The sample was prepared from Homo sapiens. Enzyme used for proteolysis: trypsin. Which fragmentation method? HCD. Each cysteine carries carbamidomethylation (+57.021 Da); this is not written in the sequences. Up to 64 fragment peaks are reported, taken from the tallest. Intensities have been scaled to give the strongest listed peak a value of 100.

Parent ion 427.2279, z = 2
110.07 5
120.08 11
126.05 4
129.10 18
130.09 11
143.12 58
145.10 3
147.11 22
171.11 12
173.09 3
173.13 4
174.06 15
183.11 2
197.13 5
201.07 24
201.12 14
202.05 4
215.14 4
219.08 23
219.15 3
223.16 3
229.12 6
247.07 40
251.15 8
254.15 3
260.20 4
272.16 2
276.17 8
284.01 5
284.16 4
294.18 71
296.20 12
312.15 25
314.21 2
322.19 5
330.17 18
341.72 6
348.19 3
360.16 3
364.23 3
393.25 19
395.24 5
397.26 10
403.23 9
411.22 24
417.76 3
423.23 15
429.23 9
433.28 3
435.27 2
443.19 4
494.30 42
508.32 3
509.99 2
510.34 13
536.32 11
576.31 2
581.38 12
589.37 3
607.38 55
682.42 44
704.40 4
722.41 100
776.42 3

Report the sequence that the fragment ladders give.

Since the precursor at m/z 427.2279 has charge 2+, its neutral mass is 852.441 Da.

y ladder as read from the C-terminus, with water plus a proton (19.018) as the base:
y1 147.11: +128.09 = K
y2 294.18: +147.07 = F
y3 393.25: +99.07 = V
y4 494.30: +101.05 = T
y5 607.38: +113.08 = L/I
y6 722.41: +115.03 = D
Final y -> MH+: 131.04 = M

b fragments, read from the N-terminus, starting with one proton (1.007):
b2 247.07: +246.06 = a mass that would fit D + M
b3 360.16: +113.09 = L/I

Matched to MDITVFK, 852.442 Da calc. These steps cannot tell L from I.

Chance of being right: 99%
Labelled peaks: 722.41 is y6, 294.18 is y2, 607.38 is y5, 494.30 is y4, 247.07 is b2, 312.15 is int(DIT-H2O), 219.08 is a2, 147.11 is y1, 393.25 is y3, 129.10 is y1-H2O, 330.17 is int(DIT), 201.12 is int(TV), 296.20 is int(ITV-H2O), 120.08 is Imm-F, 130.09 is y1-NH3, 429.23 is int(DITV), 276.17 is y2-H2O, 229.12 is int(DI), 197.13 is int(IT-H2O), 704.40 is y6-H2O, 173.13 is int(TV-CO), 215.14 is int(IT), 443.19 is b4-H2O, 348.19 is int(TVF), 360.16 is b3, 589.37 is y5-H2O, 314.21 is int(ITV), 183.11 is int(TV-H2O)